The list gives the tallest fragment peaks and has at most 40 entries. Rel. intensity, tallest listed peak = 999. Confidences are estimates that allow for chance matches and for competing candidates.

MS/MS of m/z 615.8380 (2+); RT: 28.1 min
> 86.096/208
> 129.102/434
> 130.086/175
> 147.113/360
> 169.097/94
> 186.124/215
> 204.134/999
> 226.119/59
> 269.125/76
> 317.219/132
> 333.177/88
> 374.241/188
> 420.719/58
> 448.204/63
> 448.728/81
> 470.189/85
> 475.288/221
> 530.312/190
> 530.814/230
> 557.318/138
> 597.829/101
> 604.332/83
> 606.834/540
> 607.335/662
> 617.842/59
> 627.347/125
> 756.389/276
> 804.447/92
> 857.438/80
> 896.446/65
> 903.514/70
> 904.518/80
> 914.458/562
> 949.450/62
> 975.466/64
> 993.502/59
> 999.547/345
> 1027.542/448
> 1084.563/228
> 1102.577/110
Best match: [Acetyl]-ERVTVETGLGK [55%]
Fragment ions: L/I immonium (86.096), y1-H2O+ (129.102), y1-NH3+ (130.086), y1+ (147.113), y2-H2O+ (186.124), y2+ (204.134), y3+ (317.219), y4+ (374.241), b8-H2O++ (448.728), y5+ (475.288), y10++ (530.312), y10++ M+1 (530.814), y6+ (604.332), prec-H2O++ (606.834), prec-H2O++ M+1 (607.335), b5+ (627.347), b6+ (756.389), y8+ (804.447), b7+ (857.438), b8-H2O+ (896.446), y9+ (903.514), y9+ M+1 (904.518), b8+ (914.458), a9+ (999.547), b9+ (1027.542), b10+ (1084.563)

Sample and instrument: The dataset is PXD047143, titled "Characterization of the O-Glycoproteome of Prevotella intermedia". The specimen is from Prevotella intermedia ATCC 25611 = DSM 20706. Conditions of this sample: strain: ATCC 25611. Cleavage enzyme: trypsin. Instrument | Orbitrap Fusion Lumos.